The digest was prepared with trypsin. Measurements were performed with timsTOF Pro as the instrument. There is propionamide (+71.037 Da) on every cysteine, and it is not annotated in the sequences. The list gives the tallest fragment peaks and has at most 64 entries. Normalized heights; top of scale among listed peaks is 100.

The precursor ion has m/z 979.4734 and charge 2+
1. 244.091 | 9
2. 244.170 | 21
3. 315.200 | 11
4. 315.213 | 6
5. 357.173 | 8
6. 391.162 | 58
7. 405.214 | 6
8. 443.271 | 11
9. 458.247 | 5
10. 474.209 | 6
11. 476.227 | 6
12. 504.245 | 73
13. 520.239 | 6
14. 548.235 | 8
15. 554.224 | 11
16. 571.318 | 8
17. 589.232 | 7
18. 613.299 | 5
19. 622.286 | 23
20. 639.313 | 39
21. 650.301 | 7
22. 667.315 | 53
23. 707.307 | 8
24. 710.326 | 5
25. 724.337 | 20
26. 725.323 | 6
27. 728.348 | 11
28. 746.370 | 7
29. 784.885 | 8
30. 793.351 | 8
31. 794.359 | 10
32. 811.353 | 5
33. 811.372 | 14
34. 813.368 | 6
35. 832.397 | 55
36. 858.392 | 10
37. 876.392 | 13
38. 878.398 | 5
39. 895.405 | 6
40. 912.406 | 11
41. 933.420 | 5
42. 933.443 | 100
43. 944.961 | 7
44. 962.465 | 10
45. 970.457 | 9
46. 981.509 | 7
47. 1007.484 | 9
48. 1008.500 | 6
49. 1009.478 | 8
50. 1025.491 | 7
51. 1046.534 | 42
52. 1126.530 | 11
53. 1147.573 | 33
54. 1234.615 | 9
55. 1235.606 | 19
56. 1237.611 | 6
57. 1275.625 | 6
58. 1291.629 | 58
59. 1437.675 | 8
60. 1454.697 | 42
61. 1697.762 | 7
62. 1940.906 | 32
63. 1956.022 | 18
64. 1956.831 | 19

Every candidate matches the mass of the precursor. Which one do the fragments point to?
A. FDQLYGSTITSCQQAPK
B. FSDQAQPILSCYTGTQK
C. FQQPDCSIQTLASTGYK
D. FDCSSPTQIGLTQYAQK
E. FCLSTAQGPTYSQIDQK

FDQLYGSTITSCQQAPK, candidate A. b and y ion matches: 18 for A, 0 for B, 0 for C, 0 for D and 0 for E.

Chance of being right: 99%
Peak labels:
m/z 244.170: y2
m/z 315.200: y3
m/z 571.318: y5
m/z 832.397: y7
m/z 933.443: y8
m/z 1046.534: y9
m/z 1147.573: y10
m/z 1234.615: y11
m/z 1291.629: y12
m/z 1454.697: y13
m/z 391.162: b3
m/z 504.245: b4
m/z 667.315: b5
m/z 724.337: b6
m/z 811.353: b7
m/z 912.406: b8
m/z 1025.491: b9
m/z 1126.530: b10
m/z 728.348: y6-17
m/z 1437.675: y13-17
m/z 707.307: b6-17
m/z 793.351: b7-18
m/z 1007.484: b9-18
m/z 1697.762: b15-17
m/z 639.313: a5
m/z 970.457: precursor-18^2
m/z 244.091: int DQ
m/z 405.214: int QLY
m/z 520.239: int DQLY